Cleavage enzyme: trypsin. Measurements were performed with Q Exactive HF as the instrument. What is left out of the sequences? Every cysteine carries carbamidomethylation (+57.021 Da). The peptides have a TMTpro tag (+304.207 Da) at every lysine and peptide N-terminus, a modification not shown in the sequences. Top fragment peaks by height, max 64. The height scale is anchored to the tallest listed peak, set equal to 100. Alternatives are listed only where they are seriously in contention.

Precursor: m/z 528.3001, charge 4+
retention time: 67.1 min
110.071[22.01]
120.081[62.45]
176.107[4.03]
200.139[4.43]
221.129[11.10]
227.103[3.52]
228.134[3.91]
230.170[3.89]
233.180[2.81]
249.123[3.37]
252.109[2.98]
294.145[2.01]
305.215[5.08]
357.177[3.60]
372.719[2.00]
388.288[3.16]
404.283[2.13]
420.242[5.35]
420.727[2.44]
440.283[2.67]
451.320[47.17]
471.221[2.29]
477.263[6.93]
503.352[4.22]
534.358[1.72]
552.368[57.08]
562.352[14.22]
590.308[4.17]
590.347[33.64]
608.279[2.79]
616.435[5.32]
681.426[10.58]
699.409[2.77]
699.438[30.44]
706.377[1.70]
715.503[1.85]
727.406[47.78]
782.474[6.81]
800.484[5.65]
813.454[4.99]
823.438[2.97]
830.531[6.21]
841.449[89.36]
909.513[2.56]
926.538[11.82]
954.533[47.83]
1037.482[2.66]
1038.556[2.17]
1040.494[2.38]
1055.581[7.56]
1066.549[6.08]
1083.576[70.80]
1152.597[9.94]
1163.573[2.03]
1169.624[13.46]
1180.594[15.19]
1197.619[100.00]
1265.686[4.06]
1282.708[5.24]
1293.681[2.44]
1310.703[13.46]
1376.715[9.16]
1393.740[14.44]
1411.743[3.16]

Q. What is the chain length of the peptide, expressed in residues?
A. 13 residues.

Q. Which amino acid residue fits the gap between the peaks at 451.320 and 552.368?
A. The two peaks differ by 101.048; this matches threonine (T), residue mass 101.048.

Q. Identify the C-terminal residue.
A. Lysine, K.

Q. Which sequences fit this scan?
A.
  DGIHNLENITFTK (high, 99%)

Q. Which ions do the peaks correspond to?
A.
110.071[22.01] imm H
120.081[62.45] imm F
176.107[4.03] unknown
200.139[4.43] int NL-CO
221.129[11.10] int TF-CO
227.103[3.52] unknown
228.134[3.91] int NL
230.170[3.89] unknown
233.180[2.81] unknown
249.123[3.37] int TF
252.109[2.98] int HN
294.145[2.01] unknown
305.215[5.08] intact tag
357.177[3.60] int NLE
372.719[2.00] unknown
388.288[3.16] unknown
404.283[2.13] unknown
420.242[5.35] b1
420.727[2.44] unknown
440.283[2.67] unknown
451.320[47.17] y1
471.221[2.29] int NLEN
477.263[6.93] b2
503.352[4.22] unknown
534.358[1.72] y2-H2O
552.368[57.08] y2
562.352[14.22] a3
590.308[4.17] b8-H2O^2
590.347[33.64] b3
608.279[2.79] unknown
616.435[5.32] unknown
681.426[10.58] y3-H2O
699.409[2.77] a4
699.438[30.44] y3
706.377[1.70] b10^2
715.503[1.85] unknown
727.406[47.78] b4
782.474[6.81] y4-H2O
800.484[5.65] y4
813.454[4.99] a5
823.438[2.97] b5-H2O
830.531[6.21] unknown
841.449[89.36] b5
909.513[2.56] unknown
926.538[11.82] a6
954.533[47.83] b6
1037.482[2.66] unknown
1038.556[2.17] unknown
1040.494[2.38] unknown
1055.581[7.56] a7
1066.549[6.08] b7-NH3
1083.576[70.80] b7
1152.597[9.94] unknown
1163.573[2.03] unknown
1169.624[13.46] a8
1180.594[15.19] b8-NH3
1197.619[100.00] b8
1265.686[4.06] unknown
1282.708[5.24] a9
1293.681[2.44] b9-NH3
1310.703[13.46] b9
1376.715[9.16] unknown
1393.740[14.44] b10-H2O
1411.743[3.16] b10

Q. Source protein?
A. Proteasome subunit beta type-2 (Psmb2, P40307), residues 186 to 198.

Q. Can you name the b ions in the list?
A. b1, b2, b3, b4, b5, b6, b7, b8, b9 and b10.